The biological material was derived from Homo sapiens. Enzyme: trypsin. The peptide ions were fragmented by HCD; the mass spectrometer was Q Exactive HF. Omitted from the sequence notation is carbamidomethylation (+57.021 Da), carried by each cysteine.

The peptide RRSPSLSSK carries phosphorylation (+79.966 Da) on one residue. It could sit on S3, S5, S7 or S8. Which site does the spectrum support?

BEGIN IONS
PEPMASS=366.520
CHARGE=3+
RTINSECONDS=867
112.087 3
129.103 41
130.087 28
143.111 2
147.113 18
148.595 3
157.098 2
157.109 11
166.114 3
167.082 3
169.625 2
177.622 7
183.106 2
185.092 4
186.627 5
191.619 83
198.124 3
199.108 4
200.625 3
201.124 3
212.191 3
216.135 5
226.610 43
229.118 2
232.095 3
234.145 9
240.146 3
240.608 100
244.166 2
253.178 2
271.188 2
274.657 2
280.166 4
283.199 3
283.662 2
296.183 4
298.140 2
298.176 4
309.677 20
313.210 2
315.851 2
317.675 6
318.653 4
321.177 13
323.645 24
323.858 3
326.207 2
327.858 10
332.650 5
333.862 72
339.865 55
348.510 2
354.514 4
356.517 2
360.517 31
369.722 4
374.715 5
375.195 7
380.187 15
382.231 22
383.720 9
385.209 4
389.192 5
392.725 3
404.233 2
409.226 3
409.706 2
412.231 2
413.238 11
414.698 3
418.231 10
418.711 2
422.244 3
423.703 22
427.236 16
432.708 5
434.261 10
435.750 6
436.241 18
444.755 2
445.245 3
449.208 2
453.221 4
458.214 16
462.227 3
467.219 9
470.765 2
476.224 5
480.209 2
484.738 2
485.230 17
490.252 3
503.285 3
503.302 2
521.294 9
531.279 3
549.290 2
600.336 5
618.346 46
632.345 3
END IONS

S3 fits b_3++ at 240.608, y_6++ at 309.677 and y_6 at 618.346; the alternative, S5, fails to. Judged by b_3++ at 240.608, y_6++ at 309.677 and y_6 at 618.346, the fit is to S3 and not to S7. Judged by b_3++ at 240.608, y_6++ at 309.677 and y_6 at 618.346, the fit is to S3 and not to S8. RRS[Phospho]PSLSSK, with S3 as the site.

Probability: 99%
Peak identities:
112.087 imm(R-NH3)
129.103 y_1-H2O
130.087 y_1-NH3
147.113 y_1
148.595 b_2-NH3++
157.098 PS-CO internal
157.109 b_2++
167.082 PS-H2O internal
185.092 PS internal
191.619 b_3-H3PO4++
201.124 SL internal
216.135 y_2-H2O
232.095 b_3-NH3++
234.145 y_2
240.146 b_4-H3PO4++
240.608 b_3++
280.166 PSL-H2O internal
283.662 b_5-H3PO4++
296.183 b_2-NH3
298.176 PSL internal
309.677 y_6++
313.210 b_2
321.177 y_3
323.645 b_5-H2O++
332.650 b_5++
333.862 prec-H3PO4+++
360.517 prec-H2O+++
380.187 b_6-H2O++
382.231 b_3-H3PO4
383.720 b_7-H3PO4++
385.209 PSLS internal
389.192 b_6++
423.703 b_7-H2O++
427.236 b_8-H3PO4++
432.708 b_7++
434.261 y_4
467.219 b_8-H2O++
476.224 b_8++
480.209 b_3
503.285 y_5-H2O
521.294 y_5
600.336 y_6-H2O
618.346 y_6